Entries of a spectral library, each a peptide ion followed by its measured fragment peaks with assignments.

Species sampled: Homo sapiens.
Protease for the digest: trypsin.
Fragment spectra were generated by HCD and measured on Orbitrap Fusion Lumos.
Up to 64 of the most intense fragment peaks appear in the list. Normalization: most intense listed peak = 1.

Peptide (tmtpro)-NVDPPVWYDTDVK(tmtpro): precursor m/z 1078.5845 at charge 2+
(178.40,0.29)
(178.41,0.53)
(230.11,0.18)
(230.17,0.10)
(233.18,0.04)
(305.21,0.11) [tag ion]
(310.21,0.07)
(376.29,0.19)
(404.28,0.41)
(419.26,0.16) [b1]
(451.32,0.23) [y1]
(473.30,0.04)
(490.33,0.05) [a2]
(518.33,0.10) [b2]
(550.39,0.18) [y2]
(602.35,0.05)
(622.38,0.09)
(632.35,0.04)
(633.35,1.00) [b3]
(638.35,0.04)
(638.85,0.05)
(665.41,0.05) [y3]
(691.41,0.64)
(716.39,0.16)
(730.41,0.05) [b4]
(736.41,0.04)
(736.91,0.06)
(758.35,0.07) [internal-PPVWYD]
(762.41,0.10) [y10++]
(763.43,0.05)
(766.46,0.16) [y4]
(801.48,0.12)
(804.49,0.10)
(829.47,0.39)
(850.47,0.04)
(850.97,0.05)
(881.49,0.08) [y5]
(903.56,0.08)
(926.53,0.08) [b6]
(936.48,0.04)
(963.07,0.05)
(971.59,0.48)
(974.42,0.13)
(996.07,0.14)
(1039.61,0.06)
(1044.55,0.10) [y6]
(1073.49,0.06)
(1113.69,0.35)
(1138.68,0.10)
(1230.63,0.14) [y7]
(1251.76,0.17)
(1275.68,0.05)
(1363.67,0.05)
(1368.69,0.04)
(1426.75,0.07) [y9]
(1505.80,0.05) [y10-H2O]
(1523.81,0.59) [y10]
(1538.89,0.12)
(1606.77,0.05) [b11]
(1699.93,0.06)
(1781.02,0.04)
(1785.03,0.04)
(1821.88,0.04)
(1996.01,0.04)
ID confidence: confident, 99%